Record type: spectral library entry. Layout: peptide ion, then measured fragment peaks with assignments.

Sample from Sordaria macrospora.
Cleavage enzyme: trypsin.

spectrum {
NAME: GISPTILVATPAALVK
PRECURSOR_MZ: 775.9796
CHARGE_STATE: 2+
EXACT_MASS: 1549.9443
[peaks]
1304.658 <47>
1293.816 <123> y(13)
1196.766 <113> y(12)
1191.588 <52>
1095.711 <254> y(11)
1076.547 <51>
982.629 <1000> y(10)
964.612 <44> y(10)-H2O
869.541 <917> y(9)
861.420 <124>
770.476 <823> y(8)
752.459 <45> y(8)-H2O
737.451 <54>
699.439 <364> y(7)
682.412 <48> b(7)
668.394 <52>
664.404 <72> b(7)-H2O
654.413 <45> a(7)
647.408 <37> y(13)(2+)
624.370 <122>
606.359 <88>
598.391 <470> y(6)
569.329 <105> b(6)
553.337 <40>
551.318 <162> b(6)-H2O
541.332 <65> a(6)
533.306 <47>
525.300 <107>
524.340 <65> internal PTILV
523.323 <64>
512.305 <62>
511.287 <38>
507.292 <46>
494.294 <65>
484.312 <42> y(5)-NH3
456.244 <88> b(5)
452.287 <86> internal PAALV
438.233 <118> b(5)-H2O
430.300 <43> y(4)
425.276 <172> internal PTIL
412.217 <42>
399.224 <71> internal ISPT
397.281 <87> internal ILVA
381.212 <107>
371.229 <98>
359.267 <75> y(3)
353.217 <147> internal PAAL
312.191 <238> internal PTI
294.180 <172> internal PTI-H2O
286.140 <91> internal SPT
284.197 <53> internal LVA
268.129 <150> internal SPT-H2O
258.145 <93> b(3)
247.144 <55>
246.182 <58> y(2)
240.133 <81> b(3)-H2O
219.149 <49>
199.108 <188> internal PT
185.092 <49> internal SP
181.097 <156> internal PT-H2O
171.113 <214> b(2)
147.113 <57> y(1)
143.118 <120> a(2)
120.079 <58>
}
Certainty: confident

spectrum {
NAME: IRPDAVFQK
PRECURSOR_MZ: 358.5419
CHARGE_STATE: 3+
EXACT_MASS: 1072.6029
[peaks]
717.439 <21>
710.409 <46>
709.404 <25>
707.371 <20> y(6)
653.392 <18>
652.374 <91> b(6)
624.380 <31> a(6)
603.356 <39>
553.308 <907> b(5)
525.312 <102> a(5)
521.391 <37>
521.303 <91> y(4)
482.270 <1000> b(4)
480.764 <18> y(8)(2+)
469.257 <22>
456.316 <86>
440.222 <22> internal RPDA
425.258 <36>
423.286 <129>
422.239 <542> y(3)
410.283 <19>
387.201 <80>
369.189 <55> internal RPD
367.296 <133>
340.240 <21>
312.695 <25>
312.175 <18>
303.688 <22>
284.123 <28> internal PDA
276.134 <240> internal FQ
275.170 <102> y(2)
270.192 <131> b(2)
263.161 <59>
259.107 <89>
258.145 <187> y(2)-NH3
257.161 <108> y(2)-H2O
253.165 <325> b(2)-NH3
242.081 <25>
241.639 <22> b(4)(2+)
240.134 <65>
239.150 <29>
219.150 <22>
213.086 <58> internal PD
211.623 <18> y(3)(2+)
211.144 <100>
197.118 <46>
192.101 <18>
183.149 <104>
180.101 <97>
175.118 <59> b(3)-H2O(2+)
173.128 <70>
165.102 <180>
147.113 <342> y(1)
143.118 <42>
136.075 <141>
130.086 <112> y(1)-NH3
129.102 <236> y(1)-H2O
126.438 <18>
120.081 <490> immonium F
110.071 <41>
101.071 <56> immonium Q
86.097 <316> immonium L/I
84.081 <140> immonium K-NH3
84.045 <51> immonium Q-NH3
}
Certainty: confident

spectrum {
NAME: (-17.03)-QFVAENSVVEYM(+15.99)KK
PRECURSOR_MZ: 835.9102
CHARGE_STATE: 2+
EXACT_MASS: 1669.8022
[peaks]
1643.809 <95>
1589.777 <91>
1404.642 <172>
1314.640 <101>
1305.586 <431>
1303.692 <55>
1250.646 <93>
1243.612 <186>
1242.590 <60> y(10)
1225.588 <92> y(10)-NH3
1218.560 <181>
1178.588 <79>
1161.549 <98>
1114.557 <299> y(9) 13C
1113.554 <248> y(9)
1097.523 <58>
1096.542 <48> y(9)-NH3
1074.490 <96>
1050.567 <216>
1049.553 <129> y(9)-CH4SO
1017.468 <46>
1000.527 <190>
999.513 <169> y(8)
935.511 <133> y(8)-CH4SO
913.485 <103>
912.467 <132>
848.480 <62> y(7)-CH4SO
841.380 <54> b(8)-NH3
827.404 <59> p-NH3(2+)
822.414 <142>
813.418 <406> y(6)
804.408 <120>
759.328 <148> b(7)
755.359 <51>
749.415 <197> y(6)-CH4SO
741.314 <150> b(7)-H2O
714.349 <316> y(5)
696.329 <46> y(5)-H2O
671.369 <72>
657.818 <120>
650.347 <166> y(5)-CH4SO
618.317 <46>
600.337 <302>
585.309 <225> y(4)
558.252 <151> b(5)
521.308 <66> y(4)-CH4SO
429.213 <476> b(4)
422.242 <111> y(3)
374.238 <47>
367.234 <63>
358.176 <1000> b(3)
339.239 <86>
330.180 <282> a(3)
315.129 <130> internal AEN
300.154 <86> internal VAE
275.207 <117> y(2)
268.165 <292>
240.170 <49>
201.087 <333> internal AE
175.119 <48>
171.112 <71> internal VA
155.081 <259>
147.113 <128> y(1)
129.102 <117> y(1)-H2O
}
Certainty: confident

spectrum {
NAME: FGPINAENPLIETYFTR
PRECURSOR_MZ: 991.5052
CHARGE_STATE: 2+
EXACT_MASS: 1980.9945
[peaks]
1680.826 <49>
1567.775 <522> y(13)
1550.755 <72> y(13)-NH3
1453.729 <311> y(12)
1382.694 <452> y(11)
1364.675 <60> y(11)-H2O
1254.640 <62>
1253.652 <432> y(10)
1235.631 <18> y(10)-H2O
1139.613 <1000> y(9)
1132.569 <28>
1121.573 <19>
1075.501 <79>
1042.556 <70> y(8)
1033.504 <46>
934.432 <73>
929.472 <118> y(7)
889.441 <30>
843.393 <50> b(8)
826.371 <54> b(8)-NH3
816.386 <248> y(6)
798.376 <29> y(6)-H2O
787.366 <39>
765.369 <48>
732.384 <22>
729.352 <26> b(7)
716.326 <52>
712.322 <32> b(7)-NH3
711.345 <17> b(7)-H2O
687.345 <142> y(5)
639.304 <35> internal PINAEN
619.298 <47>
618.292 <17>
600.311 <36> b(6)
586.299 <51> y(4)
583.287 <81> b(6)-NH3
555.293 <44>
529.270 <23> b(5)
525.266 <43> internal PINAE
512.250 <131> b(5)-NH3
504.248 <26>
484.256 <85>
453.249 <27>
423.233 <52> y(3)
415.233 <25> b(4)
397.171 <32>
396.222 <49> internal PINA
387.240 <113> a(4)
382.208 <20> internal GPIN
325.186 <96> internal PIN
317.175 <24>
302.150 <75> b(3)
301.824 <67>
276.165 <26> y(2)
268.165 <26> internal GPI
240.170 <35>
217.097 <26>
211.143 <60> internal PI
204.087 <25>
186.088 <20> internal NA
183.149 <248> internal PI-CO
175.119 <47> y(1)
155.081 <25> internal GP
138.054 <29>
}
Certainty: confident